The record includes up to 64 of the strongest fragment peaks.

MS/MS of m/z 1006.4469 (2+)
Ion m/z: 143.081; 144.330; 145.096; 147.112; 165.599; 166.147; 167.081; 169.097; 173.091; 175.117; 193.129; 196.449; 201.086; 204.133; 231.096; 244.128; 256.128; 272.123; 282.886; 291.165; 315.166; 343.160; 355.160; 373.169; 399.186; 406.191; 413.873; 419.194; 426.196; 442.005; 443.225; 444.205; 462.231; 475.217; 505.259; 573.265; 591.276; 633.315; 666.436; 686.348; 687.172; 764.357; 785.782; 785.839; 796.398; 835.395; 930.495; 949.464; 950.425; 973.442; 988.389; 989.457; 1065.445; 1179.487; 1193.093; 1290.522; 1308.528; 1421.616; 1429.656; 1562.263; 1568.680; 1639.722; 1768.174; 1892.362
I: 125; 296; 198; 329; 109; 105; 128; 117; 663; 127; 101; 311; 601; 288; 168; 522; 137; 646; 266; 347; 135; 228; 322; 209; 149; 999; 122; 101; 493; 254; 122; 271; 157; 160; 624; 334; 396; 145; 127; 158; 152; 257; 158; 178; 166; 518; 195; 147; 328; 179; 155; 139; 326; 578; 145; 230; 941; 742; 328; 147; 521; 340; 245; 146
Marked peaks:
ion	m/z
y1	147.112
y2	204.133
y3	291.165
y4	406.191
y5	505.259
y7	764.357
y8	835.395
y9	950.425
y10	1065.445
y11	1179.487
y12	1308.528
y13	1421.616
y14	1568.680
y15	1639.722
b2	173.091
b3	244.128
b4	373.169
b5	444.205
b6	591.276
y12-H2O	1290.522
b4-H2O	355.160
b5-H2O	426.196
b6-H2O	573.265
b7-H2O	686.348
a2	145.096
internal AA	143.081
internal AE	201.086
internal AAE	272.123
internal AAEA	343.160
internal AEAF	419.194
Proposed peptides: {"TAAEAFLENDDAC[Carbamidomethyl]VVDSGK": "99%"}
Modifications: carbamidomethylation on C13 | Elemental formula: C83H130N22O34S | Monoisotopic mass: 2010.8841 Da | Precursor mass error: -2.4 ppm | Bonds covered: 16 of 18 | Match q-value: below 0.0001 | Protein: Zgc:152951 (zgc:152951, A0A671XD13) | Location: 410-428 | Observed mass: 2010.879 Da | Order not shown by the fragments: T1-A2, C13-V14

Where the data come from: Derived from Sparus aurata. Sample conditions: material: skin mucus; treatment: repeated net-handling. Digested with trypsin. What were the spectra measured on? Q Exactive.